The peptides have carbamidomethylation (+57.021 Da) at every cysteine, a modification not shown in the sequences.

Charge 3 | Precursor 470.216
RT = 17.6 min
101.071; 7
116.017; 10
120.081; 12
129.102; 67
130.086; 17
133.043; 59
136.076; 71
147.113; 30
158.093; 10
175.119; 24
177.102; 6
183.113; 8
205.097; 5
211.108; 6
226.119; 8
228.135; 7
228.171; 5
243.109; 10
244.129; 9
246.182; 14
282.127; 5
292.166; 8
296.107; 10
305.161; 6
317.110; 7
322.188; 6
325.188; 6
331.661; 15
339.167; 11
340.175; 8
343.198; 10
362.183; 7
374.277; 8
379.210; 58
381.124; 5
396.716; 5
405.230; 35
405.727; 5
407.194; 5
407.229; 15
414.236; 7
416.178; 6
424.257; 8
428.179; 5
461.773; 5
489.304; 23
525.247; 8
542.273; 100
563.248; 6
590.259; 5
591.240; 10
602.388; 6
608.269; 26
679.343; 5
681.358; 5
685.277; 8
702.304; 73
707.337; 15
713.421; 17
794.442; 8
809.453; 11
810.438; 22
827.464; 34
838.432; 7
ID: YKDSNVCYGFR
Probability: 98%
Modified residues: only the fixed ones; Molecular formula: C62H89N17O19S; Backbone bonds with an ion: 8 of 10; From protein: Alpha-2-macroglobulin-P (A2m, Q6GQT1); Organism: Mus musculus; Order taken from the database: Y1-K2, S4-N5
Explained peaks:
* 120.081 = F immonium
* 133.043 = C(cam) immonium
* 136.076 = Y immonium
* 158.093 = y1-NH3
* 175.119 = y1
* 177.102 = int. GF-CO
* 205.097 = int. GF
* 244.129 = int. KD
* 292.166 = b2
* 305.161 = y2-NH3
* 317.110 = int. DSN
* 322.188 = y2
* 362.183 = y3-NH3
* 379.210 = y3
* 381.124 = int. CYG
* 407.194 = b3
* 416.178 = int. DSNV
* 525.247 = y4-NH3
* 542.273 = y4
* 590.259 = b5-H2O
* 591.240 = b5-NH3
* 608.269 = b5
* 679.343 = a6
* 685.277 = y5-NH3
* 702.304 = y5
* 707.337 = b6

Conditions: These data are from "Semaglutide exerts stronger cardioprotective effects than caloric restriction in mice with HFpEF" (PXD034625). The sample material stems from Mus musculus. Sample details: material: blood plasma. Digest: trypsin. Fragmentation was done with HCD.